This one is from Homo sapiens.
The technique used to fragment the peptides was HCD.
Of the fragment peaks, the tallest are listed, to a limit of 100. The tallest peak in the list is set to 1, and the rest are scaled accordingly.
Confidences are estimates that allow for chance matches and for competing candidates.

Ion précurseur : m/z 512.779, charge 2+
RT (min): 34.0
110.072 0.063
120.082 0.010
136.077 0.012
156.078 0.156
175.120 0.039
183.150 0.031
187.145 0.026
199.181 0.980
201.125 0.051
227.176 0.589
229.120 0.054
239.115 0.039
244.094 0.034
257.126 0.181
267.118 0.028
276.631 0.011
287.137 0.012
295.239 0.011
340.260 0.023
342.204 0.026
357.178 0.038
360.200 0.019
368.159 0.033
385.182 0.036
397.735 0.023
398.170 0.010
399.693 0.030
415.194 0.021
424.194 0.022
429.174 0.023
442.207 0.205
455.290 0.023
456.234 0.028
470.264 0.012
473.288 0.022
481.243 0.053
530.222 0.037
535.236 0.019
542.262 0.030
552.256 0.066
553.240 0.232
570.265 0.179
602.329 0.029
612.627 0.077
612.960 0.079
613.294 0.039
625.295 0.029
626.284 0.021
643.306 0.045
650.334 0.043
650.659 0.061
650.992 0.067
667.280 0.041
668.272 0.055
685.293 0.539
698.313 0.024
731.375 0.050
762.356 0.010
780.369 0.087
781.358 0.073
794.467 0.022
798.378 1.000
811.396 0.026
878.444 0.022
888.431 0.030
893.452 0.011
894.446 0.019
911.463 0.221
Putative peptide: ILLDQGQTH 99%
Modified residues: none; Monoisotopic mass: 1023.5349 Da; From protein: Protein NDRG2 (NDRG2, Q9UN36); Position in protein: 33-41; Taxon: Homo sapiens; Observed mass: 1023.543 Da
Fragment ions: 798.378 is y7, 199.181 is a2, 227.176 is b2, 685.293 is y6, 553.240 is y5-NH3, 911.463 is y8, 442.207 is y4, 257.126 is y2, 570.265 is y5, 156.078 is y1, 780.369 is y7-H2O, 781.358 is y7-NH3, 552.256 is y5-H2O, 110.072 is imm(H), 668.272 is y6-NH3, 229.120 is internal-LD, 201.125 is internal-LD-CO, 667.280 is y6-H2O, 239.115 is y2-H2O, 357.178 is internal-LDQ, 385.182 is y3, 244.094 is internal-DQ, 368.159 is y3-NH3, 399.693 is y7²⁺, 456.234 is y8²⁺, 342.204 is internal-LLD, 429.174 is internal-DQGQ, 340.260 is b3, 455.290 is b4, 424.194 is y4-H2O, 415.194 is internal-QGQT, 470.264 is internal-LLDQ, 287.137 is internal-GQT, 893.452 is y8-H2O, 276.631 is y5-H2O²⁺